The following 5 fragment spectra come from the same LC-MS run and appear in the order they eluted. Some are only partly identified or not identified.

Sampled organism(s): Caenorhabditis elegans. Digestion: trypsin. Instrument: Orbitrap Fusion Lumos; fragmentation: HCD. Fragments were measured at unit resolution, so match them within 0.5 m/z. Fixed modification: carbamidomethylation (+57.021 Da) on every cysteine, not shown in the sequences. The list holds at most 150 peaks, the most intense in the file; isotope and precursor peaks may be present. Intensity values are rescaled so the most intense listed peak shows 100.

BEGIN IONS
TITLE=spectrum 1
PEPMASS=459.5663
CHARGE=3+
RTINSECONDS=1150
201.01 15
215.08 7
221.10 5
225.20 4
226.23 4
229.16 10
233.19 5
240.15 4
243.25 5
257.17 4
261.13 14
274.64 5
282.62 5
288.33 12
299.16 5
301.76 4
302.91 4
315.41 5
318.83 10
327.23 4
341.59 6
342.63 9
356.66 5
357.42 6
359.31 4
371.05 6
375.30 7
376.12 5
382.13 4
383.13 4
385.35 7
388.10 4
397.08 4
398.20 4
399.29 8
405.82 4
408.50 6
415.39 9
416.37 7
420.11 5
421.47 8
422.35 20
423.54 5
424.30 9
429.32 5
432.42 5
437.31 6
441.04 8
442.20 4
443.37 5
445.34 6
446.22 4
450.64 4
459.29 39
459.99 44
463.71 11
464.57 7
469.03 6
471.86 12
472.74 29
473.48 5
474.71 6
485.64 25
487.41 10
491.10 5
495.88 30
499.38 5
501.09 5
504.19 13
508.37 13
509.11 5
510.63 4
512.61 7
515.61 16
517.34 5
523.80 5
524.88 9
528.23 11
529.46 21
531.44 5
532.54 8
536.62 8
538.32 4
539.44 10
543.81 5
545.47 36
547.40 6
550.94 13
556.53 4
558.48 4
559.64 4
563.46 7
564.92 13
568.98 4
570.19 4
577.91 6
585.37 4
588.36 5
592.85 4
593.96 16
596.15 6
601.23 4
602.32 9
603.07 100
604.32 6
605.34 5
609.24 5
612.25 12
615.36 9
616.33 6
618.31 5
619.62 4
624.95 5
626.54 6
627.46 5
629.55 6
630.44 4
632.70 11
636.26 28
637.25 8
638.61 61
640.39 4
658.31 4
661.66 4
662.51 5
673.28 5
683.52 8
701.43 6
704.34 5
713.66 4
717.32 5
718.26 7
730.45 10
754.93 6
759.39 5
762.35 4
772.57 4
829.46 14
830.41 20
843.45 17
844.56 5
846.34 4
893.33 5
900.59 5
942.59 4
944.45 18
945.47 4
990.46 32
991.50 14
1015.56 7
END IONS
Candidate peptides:
- ATGGK(+43.01)SPVIDCTK, 70%
Fragment matches: 318.83: y5++, 485.64: b10++, 545.47: b6+ or y9++, 603.07: y11++, 636.26: y5+, 637.25: y5+ M+1

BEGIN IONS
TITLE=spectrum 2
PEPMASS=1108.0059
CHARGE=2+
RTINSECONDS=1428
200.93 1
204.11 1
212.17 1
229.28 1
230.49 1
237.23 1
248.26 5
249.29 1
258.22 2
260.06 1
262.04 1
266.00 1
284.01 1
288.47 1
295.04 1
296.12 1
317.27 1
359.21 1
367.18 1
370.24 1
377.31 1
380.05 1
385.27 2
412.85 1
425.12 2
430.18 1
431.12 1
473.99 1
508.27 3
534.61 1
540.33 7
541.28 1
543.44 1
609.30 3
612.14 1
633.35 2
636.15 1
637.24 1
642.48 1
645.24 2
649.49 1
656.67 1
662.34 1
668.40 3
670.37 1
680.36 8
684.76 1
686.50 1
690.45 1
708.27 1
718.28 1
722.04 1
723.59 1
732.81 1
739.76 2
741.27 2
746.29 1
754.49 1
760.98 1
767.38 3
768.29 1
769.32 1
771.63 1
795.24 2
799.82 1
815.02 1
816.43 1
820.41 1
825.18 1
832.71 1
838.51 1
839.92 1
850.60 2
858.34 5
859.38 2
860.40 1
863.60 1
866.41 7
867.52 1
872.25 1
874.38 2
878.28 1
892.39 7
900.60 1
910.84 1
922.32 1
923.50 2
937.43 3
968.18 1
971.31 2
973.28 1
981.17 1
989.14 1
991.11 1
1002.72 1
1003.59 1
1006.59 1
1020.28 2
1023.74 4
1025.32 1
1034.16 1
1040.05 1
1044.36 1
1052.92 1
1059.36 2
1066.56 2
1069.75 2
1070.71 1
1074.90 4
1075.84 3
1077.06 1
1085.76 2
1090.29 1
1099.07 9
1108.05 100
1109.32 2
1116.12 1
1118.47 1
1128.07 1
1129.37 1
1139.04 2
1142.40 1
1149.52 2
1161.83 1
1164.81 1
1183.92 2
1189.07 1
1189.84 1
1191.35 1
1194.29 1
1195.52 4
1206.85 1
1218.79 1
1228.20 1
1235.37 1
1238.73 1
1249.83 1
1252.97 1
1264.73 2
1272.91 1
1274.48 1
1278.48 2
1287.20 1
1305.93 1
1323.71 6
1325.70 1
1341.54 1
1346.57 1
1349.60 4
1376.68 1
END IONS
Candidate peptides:
- PPTEDQVVAEEQPN(+0.98)ATMETK, 99%
Monoisotopic mass: 2213.9998 Da
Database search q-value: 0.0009
Protein's organism: Caenorhabditis elegans
Fragment matches: 248.26: y2+, 359.21: y3-H2O+, 377.31: y3+, 508.27: y4+, 540.33: b5+, 541.28: b5+ M+1, 609.30: y5+, 662.34: y6-H2O+, 668.40: b6+, 680.36: y6+, 767.38: b7+, 768.29: b7+ M+1, 795.24: y7+, 866.41: b8+, 867.52: b8+ M+1, 874.38: y8-H2O+, 892.39: y8+, 937.43: b9+, 1066.56: b10+, 1099.07: p-H2O++, 1149.52: y10+, 1195.52: b11+, 1278.48: y11+, 1323.71: b12+, 1349.60: y12+

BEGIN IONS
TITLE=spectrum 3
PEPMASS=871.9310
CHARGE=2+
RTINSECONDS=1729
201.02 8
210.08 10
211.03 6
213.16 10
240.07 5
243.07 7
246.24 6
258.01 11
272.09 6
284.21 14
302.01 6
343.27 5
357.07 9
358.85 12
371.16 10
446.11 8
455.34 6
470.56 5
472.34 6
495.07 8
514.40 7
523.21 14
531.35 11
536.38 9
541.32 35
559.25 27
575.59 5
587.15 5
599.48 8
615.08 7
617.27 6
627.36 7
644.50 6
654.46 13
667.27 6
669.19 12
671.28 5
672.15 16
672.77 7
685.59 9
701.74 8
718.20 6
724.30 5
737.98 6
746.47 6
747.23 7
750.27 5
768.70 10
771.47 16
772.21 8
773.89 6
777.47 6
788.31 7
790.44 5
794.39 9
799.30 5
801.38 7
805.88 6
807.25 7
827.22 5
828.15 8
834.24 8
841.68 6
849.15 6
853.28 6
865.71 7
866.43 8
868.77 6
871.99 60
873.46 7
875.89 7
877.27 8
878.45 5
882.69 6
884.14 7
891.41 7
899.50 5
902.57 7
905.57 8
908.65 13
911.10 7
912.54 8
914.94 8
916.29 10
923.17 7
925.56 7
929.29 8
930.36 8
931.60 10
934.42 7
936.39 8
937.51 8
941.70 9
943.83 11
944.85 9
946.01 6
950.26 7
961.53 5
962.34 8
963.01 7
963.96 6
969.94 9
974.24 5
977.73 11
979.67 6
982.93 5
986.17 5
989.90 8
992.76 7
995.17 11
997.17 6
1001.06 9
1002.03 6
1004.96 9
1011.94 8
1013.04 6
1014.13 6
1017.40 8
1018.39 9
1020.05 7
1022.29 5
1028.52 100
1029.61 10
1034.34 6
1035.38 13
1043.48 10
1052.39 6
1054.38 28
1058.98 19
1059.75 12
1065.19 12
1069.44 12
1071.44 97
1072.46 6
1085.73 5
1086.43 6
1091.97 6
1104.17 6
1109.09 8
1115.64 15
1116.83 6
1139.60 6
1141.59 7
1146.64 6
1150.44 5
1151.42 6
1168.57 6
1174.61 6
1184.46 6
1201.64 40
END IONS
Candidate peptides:
- AETSGLIPPYQMK(+43.01)QH, 85%
Monoisotopic mass: 1741.8458 Da
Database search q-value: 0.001
Protein's organism: Caenorhabditis elegans
Fragment matches: 201.02: b2+, 284.21: y2+ or b3-H2O+, 302.01: b3+, 371.16: b4-H2O+, 446.11: b5+, 455.34: y3+, 531.35: a6+, 536.38: y8++, 541.32: b6-H2O+, 559.25: b6+, 654.46: b7-H2O+, 672.15: b7+, 866.43: b9+, 877.27: y6+, 878.45: y6+ M+1, 1071.44: y8+, 1072.46: y8+ M+1, 1139.60: b11-H2O+, 1184.46: y9+

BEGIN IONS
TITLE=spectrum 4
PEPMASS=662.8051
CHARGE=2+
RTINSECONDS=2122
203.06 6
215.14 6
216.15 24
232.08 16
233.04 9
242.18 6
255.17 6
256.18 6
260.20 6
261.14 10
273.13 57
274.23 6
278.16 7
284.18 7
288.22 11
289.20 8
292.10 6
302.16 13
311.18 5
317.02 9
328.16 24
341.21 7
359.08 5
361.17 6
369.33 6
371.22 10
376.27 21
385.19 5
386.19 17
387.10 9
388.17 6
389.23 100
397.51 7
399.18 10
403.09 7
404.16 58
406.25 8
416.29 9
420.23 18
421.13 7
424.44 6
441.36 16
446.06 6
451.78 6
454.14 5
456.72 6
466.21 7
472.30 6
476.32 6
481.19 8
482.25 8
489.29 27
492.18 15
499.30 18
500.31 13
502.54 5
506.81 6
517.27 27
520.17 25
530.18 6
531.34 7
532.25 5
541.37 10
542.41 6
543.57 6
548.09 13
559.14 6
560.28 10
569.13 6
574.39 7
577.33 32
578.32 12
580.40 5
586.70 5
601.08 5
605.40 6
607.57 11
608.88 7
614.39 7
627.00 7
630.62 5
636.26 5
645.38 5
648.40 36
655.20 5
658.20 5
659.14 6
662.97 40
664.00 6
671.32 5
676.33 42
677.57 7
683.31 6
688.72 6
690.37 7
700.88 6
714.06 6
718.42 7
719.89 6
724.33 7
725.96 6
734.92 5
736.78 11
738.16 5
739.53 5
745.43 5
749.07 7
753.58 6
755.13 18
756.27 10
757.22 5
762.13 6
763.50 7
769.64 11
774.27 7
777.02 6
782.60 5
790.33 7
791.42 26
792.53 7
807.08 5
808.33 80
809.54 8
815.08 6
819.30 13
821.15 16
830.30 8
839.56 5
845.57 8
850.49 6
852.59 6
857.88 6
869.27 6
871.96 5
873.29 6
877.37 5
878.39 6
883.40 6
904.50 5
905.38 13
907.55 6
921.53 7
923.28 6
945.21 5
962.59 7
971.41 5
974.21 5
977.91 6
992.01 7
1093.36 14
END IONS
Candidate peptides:
- SQGMIPYQMGVN, 99%
Monoisotopic mass: 1323.5951 Da
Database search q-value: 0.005
Protein's organism: Caenorhabditis elegans
Fragment matches: 215.14: y2-NH3+, 216.15: b2+, 232.08: y2+, 255.17: b3-H2O+, 273.13: b3+, 386.19: b4-H2O+, 404.16: b4+, 420.23: y4+, 421.13: y4+ M+1, 489.29: a5+, 499.30: b5-H2O+, 517.27: b5+, 614.39: b6+, 808.33: y7+, 905.38: b8+, 921.53: y8+, 1093.36: b10+

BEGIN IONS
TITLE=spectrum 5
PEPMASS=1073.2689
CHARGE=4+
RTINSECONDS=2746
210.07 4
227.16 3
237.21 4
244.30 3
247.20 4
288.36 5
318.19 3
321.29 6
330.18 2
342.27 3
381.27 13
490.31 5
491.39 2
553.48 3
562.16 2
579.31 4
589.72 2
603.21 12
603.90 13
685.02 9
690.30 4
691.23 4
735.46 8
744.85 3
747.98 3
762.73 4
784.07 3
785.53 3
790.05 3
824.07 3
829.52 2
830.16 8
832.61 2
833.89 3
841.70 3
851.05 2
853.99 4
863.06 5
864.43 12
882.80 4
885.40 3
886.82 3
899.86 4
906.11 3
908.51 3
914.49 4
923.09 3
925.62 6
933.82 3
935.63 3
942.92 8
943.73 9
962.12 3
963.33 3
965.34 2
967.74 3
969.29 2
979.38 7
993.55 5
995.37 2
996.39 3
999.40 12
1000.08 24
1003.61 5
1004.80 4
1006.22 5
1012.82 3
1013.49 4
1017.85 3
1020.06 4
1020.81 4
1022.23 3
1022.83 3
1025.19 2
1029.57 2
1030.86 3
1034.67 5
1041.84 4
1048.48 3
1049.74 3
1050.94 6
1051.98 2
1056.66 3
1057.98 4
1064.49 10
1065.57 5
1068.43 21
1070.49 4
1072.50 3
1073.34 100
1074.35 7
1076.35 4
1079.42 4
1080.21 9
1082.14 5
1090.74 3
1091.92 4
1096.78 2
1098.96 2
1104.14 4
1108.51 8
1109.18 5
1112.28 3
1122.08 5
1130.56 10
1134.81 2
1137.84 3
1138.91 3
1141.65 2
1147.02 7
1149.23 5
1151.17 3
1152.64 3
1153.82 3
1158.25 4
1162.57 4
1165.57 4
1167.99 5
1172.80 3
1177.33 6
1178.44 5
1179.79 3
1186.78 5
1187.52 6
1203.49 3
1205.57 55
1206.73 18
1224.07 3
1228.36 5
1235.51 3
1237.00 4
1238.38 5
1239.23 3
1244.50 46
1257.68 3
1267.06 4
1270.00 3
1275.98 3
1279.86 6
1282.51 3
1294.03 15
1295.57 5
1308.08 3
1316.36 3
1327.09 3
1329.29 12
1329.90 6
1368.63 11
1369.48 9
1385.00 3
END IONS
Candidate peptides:
- N(+0.98)GVPLAHGSKYAIQQDFGICTLDVAYTYPEDEGVYQLR as its M+1 isotope, 85%
Monoisotopic mass: 4288.0423 Da
Protein's organism: Caenorhabditis elegans
Fragment matches: 490.31: y8++, 579.31: y4+, 685.02: y11++, 690.30: b7+, 863.06: b24+++, 864.43: y7+, 942.92: b18++, 979.38: y8+, 999.40: b19++, 1068.43: p-H2O++++, 1108.51: y9+, 1186.78: b22++, 1187.52: y10-H2O+, 1205.57: y10+, 1206.73: y10+ M+1, 1244.50: b23++, 1294.03: b24++, 1329.29: b25++, 1368.63: y11+, 1369.48: y11+ M+1